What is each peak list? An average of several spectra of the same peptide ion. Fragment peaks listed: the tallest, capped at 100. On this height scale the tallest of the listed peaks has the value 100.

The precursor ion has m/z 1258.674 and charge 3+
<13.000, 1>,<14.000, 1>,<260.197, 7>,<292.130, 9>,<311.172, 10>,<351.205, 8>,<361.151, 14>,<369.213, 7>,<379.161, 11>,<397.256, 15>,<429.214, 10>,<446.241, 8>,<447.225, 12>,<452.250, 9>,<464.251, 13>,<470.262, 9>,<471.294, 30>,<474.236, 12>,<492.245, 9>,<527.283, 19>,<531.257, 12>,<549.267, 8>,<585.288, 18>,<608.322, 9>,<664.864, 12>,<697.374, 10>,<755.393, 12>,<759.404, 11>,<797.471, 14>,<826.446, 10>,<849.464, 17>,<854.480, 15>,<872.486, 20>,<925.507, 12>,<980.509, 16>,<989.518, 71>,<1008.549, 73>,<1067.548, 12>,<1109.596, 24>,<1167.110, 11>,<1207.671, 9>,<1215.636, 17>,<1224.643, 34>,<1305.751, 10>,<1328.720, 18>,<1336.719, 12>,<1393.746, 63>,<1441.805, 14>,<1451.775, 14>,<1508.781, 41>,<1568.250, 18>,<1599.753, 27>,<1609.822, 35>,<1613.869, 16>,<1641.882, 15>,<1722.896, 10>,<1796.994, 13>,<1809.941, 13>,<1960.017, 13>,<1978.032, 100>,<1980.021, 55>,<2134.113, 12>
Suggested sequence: YAGSLGPLLSQQLIAQGVPASLTN(deam)GINTPDSQIAHLK
How sure: secure, 98%
Modifications: deamidation on N24; Chemical formula: C167H273N45O54; Monoisotopic mass: 3773.0000 Da; Bond coverage: 21 of 36; Order taken from the database: Y1-G3, P7-L8, S10-Q12, A15-Q16, G17-V18, P19-A20, I26-N27, P29-A34, L36-K37
Assigned peaks: 1978.032 y19, 1008.549 y9, 989.518 y19²⁺, 1393.746 y13, 1508.781 y14, 1609.822 y15, 1109.596 y10, 872.486 b9, 1328.720 b13, 585.288 int. PASLTN(deam), 1215.636 b12, 980.509 y19-H2O²⁺, 1641.882 y32²⁺, 397.256 y3, 854.480 b9-H2O, 1441.805 b14, 1451.775 y28²⁺, 361.151 b4-H2O, 1960.017 y19-H2O, 464.251 a5, 1796.994 b18, 1809.941 y17, 2134.113 y21, 474.236 b5-H2O, 1336.719 y12, 531.257 b6-H2O, 379.161 b4, 759.404 b8, 1167.110 y23²⁺, 1722.896 y16, 697.374 y13²⁺, 470.262 int. PASLT, 492.245 b5, 292.130 b3, 549.267 b6, 369.213 int. PASL, 260.197 y2

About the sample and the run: The sample under study is from Escherichia coli. Note that fragmentation was by HCD.